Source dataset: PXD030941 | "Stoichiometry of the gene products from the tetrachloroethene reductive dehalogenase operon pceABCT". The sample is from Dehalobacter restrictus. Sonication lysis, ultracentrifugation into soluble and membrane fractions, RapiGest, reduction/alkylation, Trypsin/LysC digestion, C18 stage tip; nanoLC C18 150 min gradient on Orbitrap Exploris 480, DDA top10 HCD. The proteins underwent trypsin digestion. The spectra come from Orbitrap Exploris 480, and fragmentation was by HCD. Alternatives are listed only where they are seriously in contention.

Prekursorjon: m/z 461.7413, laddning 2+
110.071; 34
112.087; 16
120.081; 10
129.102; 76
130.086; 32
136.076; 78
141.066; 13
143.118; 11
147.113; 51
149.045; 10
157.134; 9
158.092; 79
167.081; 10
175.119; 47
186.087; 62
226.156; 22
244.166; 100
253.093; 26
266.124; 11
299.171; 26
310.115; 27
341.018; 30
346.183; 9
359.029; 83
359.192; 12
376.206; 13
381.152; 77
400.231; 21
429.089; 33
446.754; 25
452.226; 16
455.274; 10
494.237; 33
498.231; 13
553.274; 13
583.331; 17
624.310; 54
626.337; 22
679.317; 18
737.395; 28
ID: NAIAGHDPK
ID confidence: 99%
Calculated mass: 921.4668 Da; Precursor error: +1.3 ppm; Explained intensity: 56%; Bond coverage: 6 of 8; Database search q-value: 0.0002; Source protein: Glutamyl-tRNA(Gln) amidotransferase subunit A (gatA, A0A857DIK4); Residues: 227-235; Organism: Dehalobacter restrictus; Order not fixed by the main ion series: N1-A2, G5-H6
Ions assigned: 147.113 -> y1 | 244.166 -> y2 | 359.192 -> y3 | 553.274 -> y5 | 624.310 -> y6 | 737.395 -> y7 | 186.087 -> b2 | 299.171 -> b3 | 679.317 -> b7 | 129.102 -> y1-H2O | 130.086 -> y1-NH3 | 226.156 -> y2-H2O | 158.092 -> a2 | 266.124 -> internal AGH | 310.115 -> internal GHD | 381.152 -> internal AGHD | 110.071 -> immonium H